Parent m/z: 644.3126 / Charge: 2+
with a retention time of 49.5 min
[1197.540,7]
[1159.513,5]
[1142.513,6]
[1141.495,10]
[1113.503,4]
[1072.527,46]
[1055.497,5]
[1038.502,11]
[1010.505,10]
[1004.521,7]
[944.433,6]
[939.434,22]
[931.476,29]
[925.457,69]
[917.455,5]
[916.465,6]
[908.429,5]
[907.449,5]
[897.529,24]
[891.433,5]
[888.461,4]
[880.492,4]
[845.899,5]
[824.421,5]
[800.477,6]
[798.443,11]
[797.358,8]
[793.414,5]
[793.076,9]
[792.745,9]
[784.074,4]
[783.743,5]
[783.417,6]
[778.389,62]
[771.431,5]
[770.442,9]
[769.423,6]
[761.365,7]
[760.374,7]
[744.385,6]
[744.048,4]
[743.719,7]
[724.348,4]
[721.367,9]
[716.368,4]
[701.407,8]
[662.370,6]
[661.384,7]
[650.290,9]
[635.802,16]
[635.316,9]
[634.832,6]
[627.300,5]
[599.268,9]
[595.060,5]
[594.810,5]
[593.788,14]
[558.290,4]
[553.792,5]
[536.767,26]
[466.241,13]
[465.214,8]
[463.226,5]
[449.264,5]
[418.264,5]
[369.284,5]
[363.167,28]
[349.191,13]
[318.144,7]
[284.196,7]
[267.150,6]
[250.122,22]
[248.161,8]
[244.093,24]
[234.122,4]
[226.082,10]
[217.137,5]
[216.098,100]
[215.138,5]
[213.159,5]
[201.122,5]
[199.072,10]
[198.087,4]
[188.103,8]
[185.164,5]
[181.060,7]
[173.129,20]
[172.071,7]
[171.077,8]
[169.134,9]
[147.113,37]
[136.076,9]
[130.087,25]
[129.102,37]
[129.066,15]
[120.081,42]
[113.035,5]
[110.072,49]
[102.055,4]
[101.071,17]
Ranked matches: {"TNFFGTRDVCK": "99%"}
Calculated mass: 1286.6078 Da | Backbone bonds with an ion: 8 of 10 | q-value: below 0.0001 | Residues whose order the peaks leave open: T6-D8
Fragment matches: 120.081 (imm(F)), 129.102 (y1-H2O), 130.087 (y1-NH3), 147.113 (y1), 188.103 (a2), 198.087 (b2-H2O), 199.072 (b2-NH3), 216.098 (b2), 250.122 (y2), 349.191 (y3), 363.167 (b3), 536.767 (y9++), 593.788 (y10++), 635.802 (prec-NH3++), 650.290 (b6-H2O), 721.367 (y6), 760.374 (y7-H2O), 761.365 (y7-NH3), 778.389 (y7), 907.449 (y8-H2O), 908.429 (y8-NH3), 925.457 (y8), 939.434 (b8), 1010.505 (a9), 1038.502 (b9), 1055.497 (y9-NH3), 1072.527 (y9)

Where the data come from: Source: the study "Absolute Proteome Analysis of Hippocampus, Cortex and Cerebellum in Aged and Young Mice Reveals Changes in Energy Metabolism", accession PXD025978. The specimen is from Mus musculus. The sample: strain: C57BL/10J; extract: SDS lysate, MED FASP LysC and trypsin digest. The proteins had been digested by trypsin. Spectra were recorded on Q Exactive HF using HCD fragmentation.